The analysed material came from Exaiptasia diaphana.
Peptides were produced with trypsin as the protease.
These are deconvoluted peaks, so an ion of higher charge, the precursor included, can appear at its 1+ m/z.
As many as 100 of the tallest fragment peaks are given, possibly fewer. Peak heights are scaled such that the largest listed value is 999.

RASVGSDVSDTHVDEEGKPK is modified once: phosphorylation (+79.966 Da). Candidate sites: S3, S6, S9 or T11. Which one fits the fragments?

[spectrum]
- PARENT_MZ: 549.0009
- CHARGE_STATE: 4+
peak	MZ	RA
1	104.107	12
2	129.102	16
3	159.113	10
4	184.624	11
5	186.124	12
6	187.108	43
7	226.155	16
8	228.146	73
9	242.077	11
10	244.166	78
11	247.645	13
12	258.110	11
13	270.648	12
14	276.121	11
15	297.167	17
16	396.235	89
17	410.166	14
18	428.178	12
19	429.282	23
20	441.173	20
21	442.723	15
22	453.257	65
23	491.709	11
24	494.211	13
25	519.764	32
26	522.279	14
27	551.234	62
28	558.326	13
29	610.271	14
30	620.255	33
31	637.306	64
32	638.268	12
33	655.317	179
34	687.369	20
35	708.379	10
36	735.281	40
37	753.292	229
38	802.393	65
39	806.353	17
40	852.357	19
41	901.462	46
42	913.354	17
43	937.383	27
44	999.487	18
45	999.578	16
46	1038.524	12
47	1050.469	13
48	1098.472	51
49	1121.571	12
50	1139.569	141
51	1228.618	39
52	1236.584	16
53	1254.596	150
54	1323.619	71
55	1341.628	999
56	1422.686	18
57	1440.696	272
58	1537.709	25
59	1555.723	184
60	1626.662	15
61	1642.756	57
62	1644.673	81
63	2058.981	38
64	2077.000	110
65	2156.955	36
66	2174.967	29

S3 bears the modification, and the peptide is RAS(+79.97)VGSDVSDTHVDEEGKPK. The observation of b4 at 494.211, b5 at 551.234 and y15 at 1642.756 is consistent with S3 and inconsistent with S6. The site that agrees with b7 at 753.292, y12 at 1341.628 and y13 at 1440.696 is S3 and not S9. The observation of b7 at 753.292, y12 at 1341.628 and y13 at 1440.696 is consistent with S3 and inconsistent with T11.

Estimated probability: 99%
Marked peaks: 129.102: y1-H2O, 159.113: int(VS-CO), 186.124: int(GK), 187.108: int(VS), 226.155: y2-H2O, 228.146: b2, 244.166: y2, 270.648: b6-H3PO4(2+), 276.121: b5(2+), 297.167: b3-H3PO4, 396.235: b4-H3PO4, 429.282: y4, 441.173: int(SDTH), 442.723: y8-NH3(2+), 453.257: b5-H3PO4, 494.211: b4, 519.764: y9(2+), 551.234: b5, 558.326: y5, 610.271: a6, 620.255: b6-H2O, 638.268: b6, 655.317: b7-H3PO4, 687.369: y6, 735.281: b7-H2O, 753.292: b7, 802.393: y7, 852.357: b8, 901.462: y8, 1038.524: y9, 1139.569: y10, 1236.584: y11-H2O, 1254.596: y11, 1323.619: y12-H2O, 1341.628: y12, 1422.686: y13-H2O, 1440.696: y13, 1555.723: y14, 1642.756: y15